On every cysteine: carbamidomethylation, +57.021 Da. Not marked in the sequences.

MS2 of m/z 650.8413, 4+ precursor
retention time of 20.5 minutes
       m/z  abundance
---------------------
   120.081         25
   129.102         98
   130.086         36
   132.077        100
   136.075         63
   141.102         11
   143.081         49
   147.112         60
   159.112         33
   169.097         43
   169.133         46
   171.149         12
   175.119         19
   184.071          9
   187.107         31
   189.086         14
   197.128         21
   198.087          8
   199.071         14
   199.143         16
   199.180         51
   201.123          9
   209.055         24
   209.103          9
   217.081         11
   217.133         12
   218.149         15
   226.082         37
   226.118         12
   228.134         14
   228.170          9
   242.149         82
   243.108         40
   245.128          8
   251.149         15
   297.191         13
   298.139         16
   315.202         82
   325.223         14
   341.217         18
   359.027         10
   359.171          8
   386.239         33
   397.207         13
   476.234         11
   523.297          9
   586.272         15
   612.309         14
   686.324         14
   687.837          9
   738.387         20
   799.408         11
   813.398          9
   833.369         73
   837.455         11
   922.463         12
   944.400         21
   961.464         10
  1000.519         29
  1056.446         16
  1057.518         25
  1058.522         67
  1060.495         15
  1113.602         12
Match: VSEPVKTEFGYHLIYVTNHAPAK
P(correct): 99%
Mods: none; Elemental formula: C121H182N30O34; Monoisotopic mass: 2599.3435 Da; Error: -2.8 ppm; Matched intensity: 41%; Order taken from the database: V1-S2, E3-H12, T17-N18
What each peak is: 129.102 (y1-18) | 315.202 (y3) | 136.075 (imm Y) | 147.112 (y1) | 169.097 (b2-18) | 130.086 (y1-17) | 386.239 (y4) | 159.112 (a2) | 187.107 (b2) | 1000.519 (y9) | 1057.518 (b10-17) | 120.081 (imm F) | 738.387 (y7) | 298.139 (b3-18) | 218.149 (y2) | 325.223 (PVK internal) | 297.191 (y3-18) | 1113.602 (y10) | 837.455 (y8) | 523.297 (y5) | 201.123 (y2-17) | 687.837 (b12^2)

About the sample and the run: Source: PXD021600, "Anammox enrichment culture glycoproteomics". The study covers Candidatus Kuenenia stuttgartensis and Candidatus Brocadia sapporoensis. The sample: material: enrichment culture biomass. Protein cleavage by trypsin. MS/MS on Q Exactive, fragmentation by HCD.